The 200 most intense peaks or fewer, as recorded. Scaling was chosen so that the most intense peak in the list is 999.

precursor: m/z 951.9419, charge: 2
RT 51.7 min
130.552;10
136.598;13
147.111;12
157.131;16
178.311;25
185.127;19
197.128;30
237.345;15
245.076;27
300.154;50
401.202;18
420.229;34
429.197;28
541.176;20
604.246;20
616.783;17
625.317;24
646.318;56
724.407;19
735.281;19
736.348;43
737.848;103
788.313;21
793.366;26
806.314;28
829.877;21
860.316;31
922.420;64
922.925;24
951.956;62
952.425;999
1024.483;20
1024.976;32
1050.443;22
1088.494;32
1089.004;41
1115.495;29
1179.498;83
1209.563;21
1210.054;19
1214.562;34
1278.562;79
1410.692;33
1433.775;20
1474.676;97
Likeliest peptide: LADEPVVEQEM(ox)PSWEK
Confidence in the match: 99%
Other contenders: none in contention
PTMs: oxidation on M11 | Calculated monoisotopic mass: 1901.8717 Da | Precursor mass error: -1.3 ppm | Share of listed intensity explained: 32% | Bonds covered: 9 of 15 | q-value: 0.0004 | Residues whose order the peaks leave open: L1-A2, P5-V6, Q9-E10, P12-E15
Labelled peaks: 147.111 (y1), 157.131 (a2), 185.127 (b2), 197.128 (int. PV), 245.076 (int. DE), 300.154 (b3), 401.202 (a4), 429.197 (b4), 625.317 (b6), 646.318 (y5), 737.848 (y12²⁺), 793.366 (y6), 1050.443 (y8), 1115.495 (y9-CH4SO), 1179.498 (y9), 1214.562 (y10-CH4SO), 1278.562 (y10), 1410.692 (y12-CH4SO), 1474.676 (y12)

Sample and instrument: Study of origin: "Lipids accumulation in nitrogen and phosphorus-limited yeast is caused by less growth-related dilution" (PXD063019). Species listed for the study: Yarrowia lipolytica and Rhodotorula toruloides. Conditions of this sample: strain: IFO0880; material: cells; method: label-free data-dependent acquisition, Orbitrap Fusion Lumos. enzyme=trypsin. Peptide fragmentation: HCD.